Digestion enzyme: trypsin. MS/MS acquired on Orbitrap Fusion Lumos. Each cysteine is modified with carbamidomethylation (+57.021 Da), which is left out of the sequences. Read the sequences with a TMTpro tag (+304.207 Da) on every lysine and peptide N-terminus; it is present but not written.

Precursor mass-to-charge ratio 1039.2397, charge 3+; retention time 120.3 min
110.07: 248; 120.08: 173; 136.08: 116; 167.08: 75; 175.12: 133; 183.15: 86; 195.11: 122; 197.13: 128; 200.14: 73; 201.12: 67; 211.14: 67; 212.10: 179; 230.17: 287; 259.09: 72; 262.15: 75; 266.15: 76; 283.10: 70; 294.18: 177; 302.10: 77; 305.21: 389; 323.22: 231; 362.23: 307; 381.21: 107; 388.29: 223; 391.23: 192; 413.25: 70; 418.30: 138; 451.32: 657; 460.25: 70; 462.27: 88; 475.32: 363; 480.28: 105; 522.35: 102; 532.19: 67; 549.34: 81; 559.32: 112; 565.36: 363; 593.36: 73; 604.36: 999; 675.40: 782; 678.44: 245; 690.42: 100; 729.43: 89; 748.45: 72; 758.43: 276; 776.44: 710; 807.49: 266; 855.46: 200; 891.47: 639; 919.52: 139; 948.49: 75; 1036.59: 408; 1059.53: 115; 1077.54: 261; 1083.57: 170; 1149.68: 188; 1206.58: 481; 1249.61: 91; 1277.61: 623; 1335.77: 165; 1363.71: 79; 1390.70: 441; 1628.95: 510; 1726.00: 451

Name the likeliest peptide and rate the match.
GLEATN[+0.9840]GEEALPPPVSVLTQELNK 99%

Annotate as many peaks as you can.
183.15 -> int LP-CO | 195.11 -> int PP | 197.13 -> int PV | 211.14 -> int LP | 259.09 -> int EE | 294.18 -> int PPV | 302.10 -> int N[+0.9840]GE | 305.21 -> tag ion | 362.23 -> b(1)+ | 381.21 -> int PPVS | 391.23 -> int PPPV | 451.32 -> y(1)+ | 475.32 -> b(2)+ | 480.28 -> int PPVSV | 565.36 -> y(2)+ | 593.36 -> int PPVSVL | 604.36 -> b(3)+ | 675.40 -> b(4)+ | 678.44 -> y(3)+ | 748.45 -> a(5)+ | 758.43 -> b(5)-H2O+ | 776.44 -> b(5)+ | 807.49 -> y(4)+ | 891.47 -> b(6)+ | 948.49 -> b(7)+ | 1036.59 -> y(6)+ | 1059.53 -> b(8)-H2O+ | 1077.54 -> b(8)+ | 1149.68 -> y(7)+ | 1206.58 -> b(9)+ | 1249.61 -> a(10)+ | 1277.61 -> b(10)+ | 1335.77 -> y(9)+ | 1390.70 -> b(11)+ | 1628.95 -> y(12)+ | 1726.00 -> y(13)+

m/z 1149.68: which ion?
The signal at m/z 1149.68 is annotated y(7)+: the last 7 residues (LTQELNK), charge 1+.

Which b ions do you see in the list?
b1, b2, b3, b4, b5, b6, b7, b8, b9, b10 and b11.